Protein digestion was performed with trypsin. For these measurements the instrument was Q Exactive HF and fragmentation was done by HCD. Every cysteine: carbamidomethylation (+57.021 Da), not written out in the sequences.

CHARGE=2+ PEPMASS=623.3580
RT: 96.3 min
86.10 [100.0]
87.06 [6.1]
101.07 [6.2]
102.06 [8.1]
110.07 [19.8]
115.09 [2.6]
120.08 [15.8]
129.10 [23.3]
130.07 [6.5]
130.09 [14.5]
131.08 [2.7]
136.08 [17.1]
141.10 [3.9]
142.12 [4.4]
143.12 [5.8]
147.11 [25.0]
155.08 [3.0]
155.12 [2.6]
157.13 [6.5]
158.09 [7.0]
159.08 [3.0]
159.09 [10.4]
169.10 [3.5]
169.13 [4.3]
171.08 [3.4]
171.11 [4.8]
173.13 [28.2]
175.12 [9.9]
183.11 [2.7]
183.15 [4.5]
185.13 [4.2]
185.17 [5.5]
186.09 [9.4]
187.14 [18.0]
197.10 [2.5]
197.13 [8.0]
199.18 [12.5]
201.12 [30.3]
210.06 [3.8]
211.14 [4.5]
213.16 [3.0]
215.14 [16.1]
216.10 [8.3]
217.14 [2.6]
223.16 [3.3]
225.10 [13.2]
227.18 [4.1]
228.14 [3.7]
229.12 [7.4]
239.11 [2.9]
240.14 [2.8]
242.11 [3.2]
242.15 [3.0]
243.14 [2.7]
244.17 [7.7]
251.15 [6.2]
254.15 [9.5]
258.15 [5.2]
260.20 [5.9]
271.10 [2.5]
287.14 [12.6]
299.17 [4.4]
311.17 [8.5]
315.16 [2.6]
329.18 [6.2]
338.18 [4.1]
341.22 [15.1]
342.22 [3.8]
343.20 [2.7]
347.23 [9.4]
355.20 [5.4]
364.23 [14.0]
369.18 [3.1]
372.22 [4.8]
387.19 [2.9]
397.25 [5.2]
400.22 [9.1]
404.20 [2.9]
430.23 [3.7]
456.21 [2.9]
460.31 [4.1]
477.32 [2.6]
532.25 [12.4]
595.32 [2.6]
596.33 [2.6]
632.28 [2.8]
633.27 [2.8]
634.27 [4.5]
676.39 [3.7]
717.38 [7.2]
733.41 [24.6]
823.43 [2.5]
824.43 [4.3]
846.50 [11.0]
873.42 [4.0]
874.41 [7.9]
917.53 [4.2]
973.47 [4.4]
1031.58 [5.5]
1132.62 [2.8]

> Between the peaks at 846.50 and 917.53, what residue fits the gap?
The two peaks differ by 71.03; this matches alanine (A), residue mass 71.04.

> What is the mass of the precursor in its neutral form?
1244.701 Da; that is (m/z − 1.00728) times 2.

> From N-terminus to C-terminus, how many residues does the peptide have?
The peptide is 12 residues long.

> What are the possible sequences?
1. ITNAIGSELSIK - 99%

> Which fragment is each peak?
86.10 immonium L/I
87.06 immonium N
102.06 immonium E
129.10 y1-H2O
130.09 y1-NH3
147.11 y1
187.14 a2
197.13 b2-H2O
215.14 b2
240.14 internal IGS-H2O
242.15 internal AIG
258.15 internal IGS
260.20 y2
287.14 internal TNA
299.17 internal NAI
311.17 b3-H2O
329.18 b3
347.23 y3
372.22 a4
387.19 internal IGSE
400.22 b4
460.31 y4
676.39 y6
733.41 y7
846.50 y8
917.53 y9
1031.58 y10
1132.62 y11

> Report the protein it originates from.
Phosphorylated adapter RNA export protein (CELE_Y71H2B.2, Q9N4E8, Caenorhabditis elegans), residues 219 to 230.

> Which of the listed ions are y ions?
y1, y2, y3, y4, y6, y7, y8, y9, y10 and y11.

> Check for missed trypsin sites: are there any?
The peptide contains none.